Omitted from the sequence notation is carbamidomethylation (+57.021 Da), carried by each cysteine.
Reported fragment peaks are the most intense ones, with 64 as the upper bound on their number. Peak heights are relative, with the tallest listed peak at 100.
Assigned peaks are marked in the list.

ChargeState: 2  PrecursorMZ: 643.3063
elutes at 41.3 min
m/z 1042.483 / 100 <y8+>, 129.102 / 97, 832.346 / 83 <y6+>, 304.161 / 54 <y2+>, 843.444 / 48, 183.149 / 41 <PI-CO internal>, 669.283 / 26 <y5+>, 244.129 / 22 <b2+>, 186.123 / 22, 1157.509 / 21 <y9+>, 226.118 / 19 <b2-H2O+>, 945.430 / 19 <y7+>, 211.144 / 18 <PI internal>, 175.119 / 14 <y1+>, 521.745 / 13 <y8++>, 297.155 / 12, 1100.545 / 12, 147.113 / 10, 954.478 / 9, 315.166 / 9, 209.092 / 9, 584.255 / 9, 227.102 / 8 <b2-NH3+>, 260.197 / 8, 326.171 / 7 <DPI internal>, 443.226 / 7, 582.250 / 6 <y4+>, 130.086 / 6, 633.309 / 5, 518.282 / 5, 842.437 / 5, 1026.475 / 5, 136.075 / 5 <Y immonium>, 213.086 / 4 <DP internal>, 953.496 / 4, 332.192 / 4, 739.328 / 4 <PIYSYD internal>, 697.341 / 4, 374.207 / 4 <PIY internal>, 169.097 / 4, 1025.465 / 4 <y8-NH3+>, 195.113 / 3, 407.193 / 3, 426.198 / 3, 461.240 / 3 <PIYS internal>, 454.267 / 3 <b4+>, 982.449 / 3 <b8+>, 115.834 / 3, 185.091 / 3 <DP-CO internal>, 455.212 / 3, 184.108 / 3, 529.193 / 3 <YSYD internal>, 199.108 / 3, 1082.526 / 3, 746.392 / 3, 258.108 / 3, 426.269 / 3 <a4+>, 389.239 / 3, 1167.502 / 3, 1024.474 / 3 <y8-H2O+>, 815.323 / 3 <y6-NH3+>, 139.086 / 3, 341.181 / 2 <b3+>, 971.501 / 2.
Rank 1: KDPIYSYDER
Est. probability: 99%
Close rivals: none
PTMs: none | Monoisotopic mass: 1284.5986 Da | Intensity explained: 60% | Source protein: Retinal-specific phospholipid-transporting ATPase ABCA4 (ABCA4, F1MWM0) | Position in protein: 356-365 | Neutral mass: 1284.598 Da | Residues the ladder does not order: Y7-D8

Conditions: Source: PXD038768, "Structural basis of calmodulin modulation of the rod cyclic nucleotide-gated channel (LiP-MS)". Taxonomy: Bos taurus. Sample conditions: material: rod outer segment membranes. The peptides come from proteins digested with trypsin. Mass spectrometer Orbitrap Exploris 480, fragmentation HCD.